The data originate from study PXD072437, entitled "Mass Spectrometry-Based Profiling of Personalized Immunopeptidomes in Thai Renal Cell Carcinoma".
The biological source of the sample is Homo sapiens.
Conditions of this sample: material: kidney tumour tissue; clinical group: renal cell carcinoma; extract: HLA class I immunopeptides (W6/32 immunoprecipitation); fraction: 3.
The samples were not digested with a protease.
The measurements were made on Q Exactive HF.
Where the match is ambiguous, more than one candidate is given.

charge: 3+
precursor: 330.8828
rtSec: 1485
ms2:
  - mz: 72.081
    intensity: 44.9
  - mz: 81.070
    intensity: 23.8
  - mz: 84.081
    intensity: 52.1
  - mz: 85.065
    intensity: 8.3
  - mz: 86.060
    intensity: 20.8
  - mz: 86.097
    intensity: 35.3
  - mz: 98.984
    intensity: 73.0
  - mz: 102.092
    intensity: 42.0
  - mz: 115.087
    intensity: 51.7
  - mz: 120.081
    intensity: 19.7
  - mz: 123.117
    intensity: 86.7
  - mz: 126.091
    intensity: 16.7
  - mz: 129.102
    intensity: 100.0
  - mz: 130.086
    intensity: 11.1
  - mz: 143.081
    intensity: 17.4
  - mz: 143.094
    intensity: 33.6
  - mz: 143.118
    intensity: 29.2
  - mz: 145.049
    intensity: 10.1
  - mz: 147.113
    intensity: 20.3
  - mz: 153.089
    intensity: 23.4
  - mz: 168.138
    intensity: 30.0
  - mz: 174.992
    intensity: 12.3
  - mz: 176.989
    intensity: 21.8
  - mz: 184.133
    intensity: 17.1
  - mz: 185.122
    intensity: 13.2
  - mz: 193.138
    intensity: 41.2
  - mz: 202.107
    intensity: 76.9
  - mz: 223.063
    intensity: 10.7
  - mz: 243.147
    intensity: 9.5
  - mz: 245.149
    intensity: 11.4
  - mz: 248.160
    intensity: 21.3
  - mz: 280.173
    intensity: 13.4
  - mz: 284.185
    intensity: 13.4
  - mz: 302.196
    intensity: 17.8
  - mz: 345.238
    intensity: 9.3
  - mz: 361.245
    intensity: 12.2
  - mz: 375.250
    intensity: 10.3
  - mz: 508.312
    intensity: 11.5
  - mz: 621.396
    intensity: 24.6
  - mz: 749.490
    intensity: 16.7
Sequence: AAVKLFLTK (prob. 99%)
PTMs: none
Molecular formula: C48H83N11O11
Theoretical neutral mass: 989.6274 Da
Precursor mass error: -0.8 ppm
Intensity explained: 42%
Bond coverage: 7 of 8
Protein: Histone PARylation factor 1 (HPF1, Q9NWY4)
Organism: Homo sapiens
Observed mass: 989.627 Da
Assignments:
72.081 → V immonium
84.081 → K-NH3 immonium
86.097 → L/I immonium
115.087 → a(2)
120.081 → F immonium
129.102 → y(1)-H2O
130.086 → y(1)-NH3
143.081 → b(2)
147.113 → y(1)
248.160 → y(2)
302.196 → y(5)-H2O^2
361.245 → y(3)
375.250 → y(6)^2
508.312 → y(4)
621.396 → y(5)
749.490 → y(6)